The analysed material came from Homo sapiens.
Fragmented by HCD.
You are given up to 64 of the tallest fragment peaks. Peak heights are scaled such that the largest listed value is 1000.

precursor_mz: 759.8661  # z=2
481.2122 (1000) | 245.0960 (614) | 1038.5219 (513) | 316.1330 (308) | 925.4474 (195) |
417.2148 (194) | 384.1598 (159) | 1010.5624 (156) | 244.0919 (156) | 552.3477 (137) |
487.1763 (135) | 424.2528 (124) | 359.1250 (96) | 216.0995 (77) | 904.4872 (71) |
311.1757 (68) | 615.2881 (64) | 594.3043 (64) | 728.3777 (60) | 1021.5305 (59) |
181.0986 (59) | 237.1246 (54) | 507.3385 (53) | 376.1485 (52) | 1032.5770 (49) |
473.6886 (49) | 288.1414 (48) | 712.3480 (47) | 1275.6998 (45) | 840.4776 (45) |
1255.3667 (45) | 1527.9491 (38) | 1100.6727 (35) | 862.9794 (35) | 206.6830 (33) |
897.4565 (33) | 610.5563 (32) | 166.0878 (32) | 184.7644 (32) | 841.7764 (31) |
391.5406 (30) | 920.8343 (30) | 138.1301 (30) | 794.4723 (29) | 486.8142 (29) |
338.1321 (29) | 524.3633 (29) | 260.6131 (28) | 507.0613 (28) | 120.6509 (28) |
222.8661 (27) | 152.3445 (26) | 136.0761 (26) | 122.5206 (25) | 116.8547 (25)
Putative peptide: NEDQKPGGVIPM[+15.9949]AF - 0.99
PTMs: oxidation on M12
Chemical formula: C66H103N17O22S
Precursor mass error: -0.5 ppm
Intensity explained: 65%
Backbone bonds with an ion: 8 of 13
Order taken from the database: N1-E2, K5-V9
Assigned peaks:
481.2122 (1000) = y4 | 245.0960 (614) = internal PM[+15.9949] | 1038.5219 (513) = b10 | 316.1330 (308) = internal PM[+15.9949]A | 925.4474 (195) = b9 |
417.2148 (194) = y4-CH4SO | 384.1598 (159) = y3 | 1010.5624 (156) = ? | 244.0919 (156) = b2 | 552.3477 (137) = ? |
487.1763 (135) = b4 | 424.2528 (124) = ? | 359.1250 (96) = b3 | 216.0995 (77) = a2 | 904.4872 (71) = ? |
311.1757 (68) = ? | 615.2881 (64) = ? | 594.3043 (64) = y5 | 728.3777 (60) = ? | 1021.5305 (59) = ? |
181.0986 (59) = ? | 237.1246 (54) = y2 | 507.3385 (53) = ? | 376.1485 (52) = ? | 1032.5770 (49) = ? |
473.6886 (49) = ? | 288.1414 (48) = ? | 712.3480 (47) = ? | 1275.6998 (45) = ? | 840.4776 (45) = ? |
1255.3667 (45) = ? | 1527.9491 (38) = ? | 1100.6727 (35) = ? | 862.9794 (35) = ? | 206.6830 (33) = ? |
897.4565 (33) = ? | 610.5563 (32) = ? | 166.0878 (32) = y1 | 184.7644 (32) = ? | 841.7764 (31) = ? |
391.5406 (30) = ? | 920.8343 (30) = ? | 138.1301 (30) = ? | 794.4723 (29) = ? | 486.8142 (29) = ? |
338.1321 (29) = ? | 524.3633 (29) = ? | 260.6131 (28) = ? | 507.0613 (28) = ? | 120.6509 (28) = ? |
222.8661 (27) = ? | 152.3445 (26) = ? | 136.0761 (26) = ? | 122.5206 (25) = ? | 116.8547 (25) = ?